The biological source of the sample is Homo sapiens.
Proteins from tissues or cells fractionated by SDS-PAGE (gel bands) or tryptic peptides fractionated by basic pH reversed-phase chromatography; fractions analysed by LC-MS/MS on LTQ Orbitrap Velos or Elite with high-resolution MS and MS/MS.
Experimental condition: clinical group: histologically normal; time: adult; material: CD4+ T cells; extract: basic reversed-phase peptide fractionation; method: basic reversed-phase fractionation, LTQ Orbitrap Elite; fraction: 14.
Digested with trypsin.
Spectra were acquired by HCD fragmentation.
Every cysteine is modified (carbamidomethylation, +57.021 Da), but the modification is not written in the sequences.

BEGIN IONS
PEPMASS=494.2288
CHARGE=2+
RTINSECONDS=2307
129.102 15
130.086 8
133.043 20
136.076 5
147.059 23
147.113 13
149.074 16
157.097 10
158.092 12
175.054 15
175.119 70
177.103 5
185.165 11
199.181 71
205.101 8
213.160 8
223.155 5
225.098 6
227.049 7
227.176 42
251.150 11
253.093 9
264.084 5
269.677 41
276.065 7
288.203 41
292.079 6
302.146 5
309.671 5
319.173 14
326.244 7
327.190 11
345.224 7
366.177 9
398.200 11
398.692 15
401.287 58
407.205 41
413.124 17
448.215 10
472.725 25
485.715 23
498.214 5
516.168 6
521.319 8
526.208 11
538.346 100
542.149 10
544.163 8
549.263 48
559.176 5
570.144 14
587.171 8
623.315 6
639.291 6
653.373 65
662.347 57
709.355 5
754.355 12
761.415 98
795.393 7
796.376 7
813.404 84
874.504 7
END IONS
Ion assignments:
* 175.119 = y1 +R
* 288.203 = y2 +I
* 401.287 = y3 +L
* 538.346 = y4 +H
* 269.677 = y4++
* 653.373 = y5 +D
* 327.190 = y5++
* 813.404 = y6 +C
* 407.205 = y6++
* 175.054 = b1 +[+43.0058]-M
* 587.171 = b4 +CDH
* 158.092 = y1-NH3
* 521.319 = y4-NH3
* 795.393 = y6-H2O
* 796.376 = y6-NH3
* 398.200 = y6-H2O++
* 398.692 = y6-NH3++
* 147.059 = a1
* 559.176 = a4
* 485.715 = prec-NH3++
* 199.181 = int(LI-CO)
* 223.155 = int(HL-CO)
* 225.098 = int(DH-CO)
* 227.176 = int(LI)
* 251.150 = int(HL)
* 253.093 = int(DH)
* 276.065 = int(CD)
* 366.177 = int(DHL)
* 413.124 = int(CDH)
* 526.208 = int(CDHL)
* 133.043 = immonium C(cam)
Best candidate: [+43.0058]-MCDHLIR
Est. probability: 99%
Elemental formula: C39H66N14O12S2
Mass error: +0.4 ppm
Matched intensity: 64%
Bond coverage: 6 of 6
From protein: Lipopolysaccharide-responsive and beige-like anchor protein (LRBA, P50851)
Taxon: Homo sapiens
Neutral mass: 986.443 Da